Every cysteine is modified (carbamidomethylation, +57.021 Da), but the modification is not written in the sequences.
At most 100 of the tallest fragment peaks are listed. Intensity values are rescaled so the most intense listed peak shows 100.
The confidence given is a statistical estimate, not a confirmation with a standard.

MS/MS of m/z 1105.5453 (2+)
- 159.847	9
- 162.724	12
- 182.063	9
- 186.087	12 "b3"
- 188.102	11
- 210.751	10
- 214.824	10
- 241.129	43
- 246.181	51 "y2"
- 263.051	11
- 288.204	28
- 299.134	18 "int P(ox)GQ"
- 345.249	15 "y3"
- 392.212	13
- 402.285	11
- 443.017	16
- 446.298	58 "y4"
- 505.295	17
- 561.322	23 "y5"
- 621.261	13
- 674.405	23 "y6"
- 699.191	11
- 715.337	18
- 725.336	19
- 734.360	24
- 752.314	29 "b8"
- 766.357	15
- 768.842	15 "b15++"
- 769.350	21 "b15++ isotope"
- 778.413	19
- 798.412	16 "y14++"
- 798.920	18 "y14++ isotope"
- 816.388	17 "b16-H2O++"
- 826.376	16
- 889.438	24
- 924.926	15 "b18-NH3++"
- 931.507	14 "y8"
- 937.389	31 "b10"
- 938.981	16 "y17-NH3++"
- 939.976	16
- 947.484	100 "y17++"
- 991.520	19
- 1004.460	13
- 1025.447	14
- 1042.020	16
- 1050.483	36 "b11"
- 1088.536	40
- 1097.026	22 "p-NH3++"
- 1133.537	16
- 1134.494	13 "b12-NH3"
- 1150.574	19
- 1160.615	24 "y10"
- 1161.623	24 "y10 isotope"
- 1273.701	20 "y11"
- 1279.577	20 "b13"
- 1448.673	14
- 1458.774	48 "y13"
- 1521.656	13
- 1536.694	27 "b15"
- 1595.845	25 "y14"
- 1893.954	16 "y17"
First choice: GAGMP(ox)GQHGQITQQELDTVVK [85%]; or GAGM(ox)PGQHGQITQQELDTVVK [10%]
The doubt is over which residue is modified.
PTMs: oxidation on P5; Calculated monoisotopic mass: 2209.0797 Da; Explained intensity: 59%

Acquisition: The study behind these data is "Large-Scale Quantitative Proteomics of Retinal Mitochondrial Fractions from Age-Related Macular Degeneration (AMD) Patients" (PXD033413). The biological source of the sample is Homo sapiens. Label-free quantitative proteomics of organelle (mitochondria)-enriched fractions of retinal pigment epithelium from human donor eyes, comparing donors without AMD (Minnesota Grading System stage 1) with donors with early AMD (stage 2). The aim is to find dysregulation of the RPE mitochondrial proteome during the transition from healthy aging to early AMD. The sample: material: retinal pigment epithelium, organelle-enriched fraction; clinical group: no AMD (Minnesota Grading System stage 1). Protein cleavage by trypsin. The spectra were recorded on Orbitrap Fusion Lumos.